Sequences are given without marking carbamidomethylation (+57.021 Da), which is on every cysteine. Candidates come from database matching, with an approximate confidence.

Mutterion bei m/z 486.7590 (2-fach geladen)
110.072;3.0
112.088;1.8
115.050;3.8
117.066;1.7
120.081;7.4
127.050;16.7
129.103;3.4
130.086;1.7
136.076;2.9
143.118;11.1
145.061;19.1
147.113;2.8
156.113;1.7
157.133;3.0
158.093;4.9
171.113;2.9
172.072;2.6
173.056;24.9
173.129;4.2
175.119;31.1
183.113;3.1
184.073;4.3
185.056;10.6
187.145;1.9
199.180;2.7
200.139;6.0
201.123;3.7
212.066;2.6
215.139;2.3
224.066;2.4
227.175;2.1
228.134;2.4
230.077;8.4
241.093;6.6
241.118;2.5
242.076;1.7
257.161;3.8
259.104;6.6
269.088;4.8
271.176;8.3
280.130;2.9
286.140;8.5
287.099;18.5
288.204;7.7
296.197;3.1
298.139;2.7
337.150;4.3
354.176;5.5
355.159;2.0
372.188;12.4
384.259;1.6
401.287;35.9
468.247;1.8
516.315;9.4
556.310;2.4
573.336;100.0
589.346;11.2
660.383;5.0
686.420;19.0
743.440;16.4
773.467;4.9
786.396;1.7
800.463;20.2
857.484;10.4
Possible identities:
  N(+0.98)GGGIGDILR - 0.99
Calculated mass: 971.5036 Da | Intensity explained: 72% | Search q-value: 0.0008 | Stretches of unproven order: none
Peaks accounted for: 175.119: y1; 288.204: y2; 401.287: y3; 516.315: y4; 573.336: y5; 686.420: y6; 743.440: y7; 800.463: y8; 857.484: y9; 173.056: b2; 230.077: b3; 287.099: b4; 158.093: y1-NH3; 271.176: y2-NH3; 384.259: y3-NH3; 556.310: y5-NH3; 212.066: b3-H2O; 269.088: b4-H2O; 145.061: a2; 259.104: a4; 115.050: int. GG; 143.118: int. GI-CO; 171.113: int. GI; 172.072: int. GGG; 199.180: int. IL-CO; 227.175: int. IL; 228.134: int. GGI; 286.140: int. IGD; 112.088: imm. R-NH3

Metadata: The study covers Spodoptera frugiperda and Trichoplusia ni. Recorded for this sample: strain: Sf21; material: cells; extract: tryptic peptides, high pH reversed-phase prefractionated; method: MaxQuant Andromeda peak list, HCD FTMS. Proteolytic enzyme: trypsin. Peaks come from MaxQuant's processed lists, in which most multiply charged fragments are given as 1+.